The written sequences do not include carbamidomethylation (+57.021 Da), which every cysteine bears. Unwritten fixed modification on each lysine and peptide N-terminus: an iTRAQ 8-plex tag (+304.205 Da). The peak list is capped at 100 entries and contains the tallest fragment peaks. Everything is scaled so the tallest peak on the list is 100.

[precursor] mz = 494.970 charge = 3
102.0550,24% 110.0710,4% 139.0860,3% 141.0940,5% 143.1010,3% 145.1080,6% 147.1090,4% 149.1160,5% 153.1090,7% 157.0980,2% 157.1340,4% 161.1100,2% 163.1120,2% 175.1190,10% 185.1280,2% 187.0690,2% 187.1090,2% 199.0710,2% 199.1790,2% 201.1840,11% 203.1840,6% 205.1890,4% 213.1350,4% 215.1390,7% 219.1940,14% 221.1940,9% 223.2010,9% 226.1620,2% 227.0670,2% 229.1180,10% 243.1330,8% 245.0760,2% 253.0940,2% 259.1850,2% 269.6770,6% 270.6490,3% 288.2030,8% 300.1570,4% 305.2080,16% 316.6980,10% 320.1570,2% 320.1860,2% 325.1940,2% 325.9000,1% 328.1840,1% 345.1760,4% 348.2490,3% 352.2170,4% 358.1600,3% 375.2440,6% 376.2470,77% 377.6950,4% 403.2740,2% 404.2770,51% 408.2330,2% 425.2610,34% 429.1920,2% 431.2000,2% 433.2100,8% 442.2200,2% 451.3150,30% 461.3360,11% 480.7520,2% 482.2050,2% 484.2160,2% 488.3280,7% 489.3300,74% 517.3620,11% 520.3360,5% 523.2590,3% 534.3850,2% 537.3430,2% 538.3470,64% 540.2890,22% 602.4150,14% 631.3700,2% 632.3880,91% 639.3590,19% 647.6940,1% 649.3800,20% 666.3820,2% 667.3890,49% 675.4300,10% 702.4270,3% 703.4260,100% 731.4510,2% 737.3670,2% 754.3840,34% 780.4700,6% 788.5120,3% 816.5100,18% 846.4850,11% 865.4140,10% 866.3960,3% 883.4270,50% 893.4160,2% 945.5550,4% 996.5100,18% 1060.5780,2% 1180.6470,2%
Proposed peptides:
  VIDAIESK (99%)
Modified residues: only the fixed ones
Calculated monoisotopic mass: 1481.8915 Da
Backbone bonds with an ion: 7 of 7
Organism: Phaeodactylum tricornutum
Neutral mass: 1481.888 Da
Order not fixed by the main ion series: none
Fragment ions: 703.4260 b(4) | 632.3880 b(3) | 538.3470 y(2) | 404.2770 b(1) | 667.3890 y(3) | 451.3150 y(1) | 102.0550 Imm-E | 649.3800 y(3)-H2O | 816.5100 b(5) | 305.2080 tag ion | 517.3620 b(2) | 675.4300 a(4) | 780.4700 y(4) | 269.6770 y(2)^2 | 520.3360 y(2)-H2O | 945.5550 b(6) | 788.5120 a(5) | 226.1620 y(1)^2 | 429.1920 internal DAIE | 325.1940 y(3)-H2O^2

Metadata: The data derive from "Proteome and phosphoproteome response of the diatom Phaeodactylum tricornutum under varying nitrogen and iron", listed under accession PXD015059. This sample is of Phaeodactylum tricornutum origin. Conditions of this sample: material: cells. The digest was prepared with trypsin. Analysis was carried out on LTQ Orbitrap Velos.